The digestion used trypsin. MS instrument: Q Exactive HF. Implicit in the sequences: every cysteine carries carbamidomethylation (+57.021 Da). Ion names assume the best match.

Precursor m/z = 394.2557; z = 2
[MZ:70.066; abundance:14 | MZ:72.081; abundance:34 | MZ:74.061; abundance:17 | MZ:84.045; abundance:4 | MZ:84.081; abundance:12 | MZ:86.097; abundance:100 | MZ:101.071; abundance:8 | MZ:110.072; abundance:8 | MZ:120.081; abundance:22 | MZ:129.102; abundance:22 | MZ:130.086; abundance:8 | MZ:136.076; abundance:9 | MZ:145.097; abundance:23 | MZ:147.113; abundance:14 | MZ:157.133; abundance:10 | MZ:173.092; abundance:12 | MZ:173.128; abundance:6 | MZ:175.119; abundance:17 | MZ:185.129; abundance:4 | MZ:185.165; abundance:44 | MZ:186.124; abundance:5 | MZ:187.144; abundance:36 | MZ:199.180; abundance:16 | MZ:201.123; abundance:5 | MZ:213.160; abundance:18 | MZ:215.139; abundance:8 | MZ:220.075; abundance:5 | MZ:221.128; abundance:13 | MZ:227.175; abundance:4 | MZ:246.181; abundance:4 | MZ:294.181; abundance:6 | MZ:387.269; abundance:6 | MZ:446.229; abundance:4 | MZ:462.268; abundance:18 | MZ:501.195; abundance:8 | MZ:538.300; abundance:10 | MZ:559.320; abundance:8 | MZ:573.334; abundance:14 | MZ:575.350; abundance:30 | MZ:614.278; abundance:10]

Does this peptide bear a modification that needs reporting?
Nope.

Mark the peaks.
175.119 -> y1 +R; 462.268 -> y4 +SSL; 575.350 -> y5 +I; 213.160 -> b2 +VL; 185.165 -> a2; 173.128 -> internal IS-CO; 199.180 -> internal LI-CO; 201.123 -> internal IS; 227.175 -> internal LI; 72.081 -> imm. V; 86.097 -> imm. L/I

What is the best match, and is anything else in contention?
VLISSLR
Estimated confidence: very likely, 85%